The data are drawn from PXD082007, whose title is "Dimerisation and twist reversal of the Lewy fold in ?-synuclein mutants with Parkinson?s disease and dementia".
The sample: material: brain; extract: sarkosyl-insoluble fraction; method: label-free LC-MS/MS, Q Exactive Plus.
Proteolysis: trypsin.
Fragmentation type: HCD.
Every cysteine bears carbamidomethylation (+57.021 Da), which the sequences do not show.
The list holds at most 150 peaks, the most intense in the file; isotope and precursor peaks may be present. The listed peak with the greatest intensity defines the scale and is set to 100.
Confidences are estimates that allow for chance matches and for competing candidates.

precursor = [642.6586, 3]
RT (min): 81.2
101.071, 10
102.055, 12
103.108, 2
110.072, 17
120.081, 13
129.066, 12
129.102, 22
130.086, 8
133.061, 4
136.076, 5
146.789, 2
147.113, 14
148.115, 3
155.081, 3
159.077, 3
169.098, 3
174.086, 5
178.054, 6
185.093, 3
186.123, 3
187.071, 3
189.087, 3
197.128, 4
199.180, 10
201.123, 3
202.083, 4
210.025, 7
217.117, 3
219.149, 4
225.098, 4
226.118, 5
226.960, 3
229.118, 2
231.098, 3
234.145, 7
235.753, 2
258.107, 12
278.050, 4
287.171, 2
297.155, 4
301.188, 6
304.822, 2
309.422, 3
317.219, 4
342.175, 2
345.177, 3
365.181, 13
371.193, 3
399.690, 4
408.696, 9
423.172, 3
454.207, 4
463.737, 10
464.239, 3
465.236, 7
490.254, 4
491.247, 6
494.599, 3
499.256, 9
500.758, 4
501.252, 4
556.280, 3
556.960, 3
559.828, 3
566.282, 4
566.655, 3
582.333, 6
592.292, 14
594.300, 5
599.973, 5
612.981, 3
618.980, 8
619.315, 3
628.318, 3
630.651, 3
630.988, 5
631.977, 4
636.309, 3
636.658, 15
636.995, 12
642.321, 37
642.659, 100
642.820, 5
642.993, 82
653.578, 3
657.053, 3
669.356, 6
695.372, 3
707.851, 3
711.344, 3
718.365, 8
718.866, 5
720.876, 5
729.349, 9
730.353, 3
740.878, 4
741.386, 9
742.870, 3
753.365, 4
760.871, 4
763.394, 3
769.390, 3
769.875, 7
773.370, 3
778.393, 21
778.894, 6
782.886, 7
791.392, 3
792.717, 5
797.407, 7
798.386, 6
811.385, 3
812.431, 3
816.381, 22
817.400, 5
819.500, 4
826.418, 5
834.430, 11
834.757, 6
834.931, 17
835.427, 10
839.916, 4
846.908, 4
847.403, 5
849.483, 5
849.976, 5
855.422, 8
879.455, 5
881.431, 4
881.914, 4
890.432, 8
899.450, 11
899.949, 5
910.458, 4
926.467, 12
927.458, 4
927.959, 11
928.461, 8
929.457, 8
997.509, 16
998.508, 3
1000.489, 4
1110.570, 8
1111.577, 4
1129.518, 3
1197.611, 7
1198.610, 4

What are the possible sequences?
1) AGELARAQEALSHTEQSK (confidence 0.99)

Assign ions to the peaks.
a2 101.07
immonium E 102.06
immonium H 110.07
b2 129.07
y1-H2O 129.10
y1-NH3 130.09
y1 147.11
y1 isotope 148.12
int GE-CO 159.08
int GE 187.07
int LS 201.12
y2-NH3 217.12
int SH 225.10
int TE 231.10
y2 234.15
b3 258.11
y3-NH3 345.18
y6++ 365.18
b4 371.19
y7-H2O++ 399.69
y7++ 408.70
b9++ 463.74
b9++ isotope 464.24
y8++ 465.24
b10-H2O++ 490.25
y4 491.25
b10++ 499.26
y9++ 500.76
y10-H2O++ 556.28
y15+++ 556.96
y5 592.29
y16+++ 599.97
y17+++ 618.98
y17+++ isotope 619.32
precursor-H2O+++ 636.66
precursor-H2O+++ isotope 637.00
precursor+++ 642.66
precursor+++ isotope 642.99
b7 669.36
y6-H2O 711.34
b14++ 718.37
b14++ isotope 718.87
y6 729.35
y6 isotope 730.35
y13++ 742.87
y14-H2O++ 769.39
y14-NH3++ 769.88
y14++ 778.39
y14++ isotope 778.89
b15++ 782.89
y7-H2O 798.39
y7 816.38
y15-NH3++ 826.42
y15++ 834.93
y15++ isotope 835.43
b16++ 846.91
b16++ isotope 847.40
b17-H2O++ 881.43
b17-NH3++ 881.91
b17++ 890.43
y16++ 899.45
y16++ isotope 899.95
b9 926.47
y17++ 927.96
y17++ isotope 928.46
y8 929.46
b10 997.51
b10 isotope 998.51
y9 1000.49
b11 1110.57
b11 isotope 1111.58
b12 1197.61
b12 isotope 1198.61